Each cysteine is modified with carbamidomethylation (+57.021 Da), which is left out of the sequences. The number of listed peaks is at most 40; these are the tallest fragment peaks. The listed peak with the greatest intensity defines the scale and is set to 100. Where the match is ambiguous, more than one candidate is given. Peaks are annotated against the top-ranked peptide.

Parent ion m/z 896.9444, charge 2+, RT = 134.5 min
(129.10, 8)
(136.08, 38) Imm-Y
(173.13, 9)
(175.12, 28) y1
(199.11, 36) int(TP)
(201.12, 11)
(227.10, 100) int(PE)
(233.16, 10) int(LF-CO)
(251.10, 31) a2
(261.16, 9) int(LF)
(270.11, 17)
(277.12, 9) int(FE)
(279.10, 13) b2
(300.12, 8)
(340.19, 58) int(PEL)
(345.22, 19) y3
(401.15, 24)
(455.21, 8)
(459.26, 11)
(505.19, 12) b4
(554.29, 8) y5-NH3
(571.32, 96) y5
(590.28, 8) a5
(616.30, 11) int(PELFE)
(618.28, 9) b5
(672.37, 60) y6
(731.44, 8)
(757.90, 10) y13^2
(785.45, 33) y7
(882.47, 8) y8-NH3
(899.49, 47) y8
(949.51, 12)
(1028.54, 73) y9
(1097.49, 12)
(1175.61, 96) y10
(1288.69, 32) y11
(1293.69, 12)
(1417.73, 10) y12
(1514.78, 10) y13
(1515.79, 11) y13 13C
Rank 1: DYPELFENLTPEAVR (99%)
PTMs: none; Elemental formula: C81H121N19O27; Calculated monoisotopic mass: 1791.8679 Da; Precursor mass error: +3.5 ppm; Explained intensity: 86%; Protein match: Retinaldehyde binding protein 1b (rlbp1b, A0A8C4GFL1); Position in protein: 123-137; Protein's organism: Dicentrarchus labrax; Neutral mass: 1791.874 Da; Stretches of unproven order: D1-Y2, P11-E12, A13-V14

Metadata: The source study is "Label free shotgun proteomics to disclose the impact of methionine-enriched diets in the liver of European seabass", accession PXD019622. Organism(s): Dicentrarchus labrax. Protein digestion was performed with trypsin. The spectra were recorded on Q Exactive.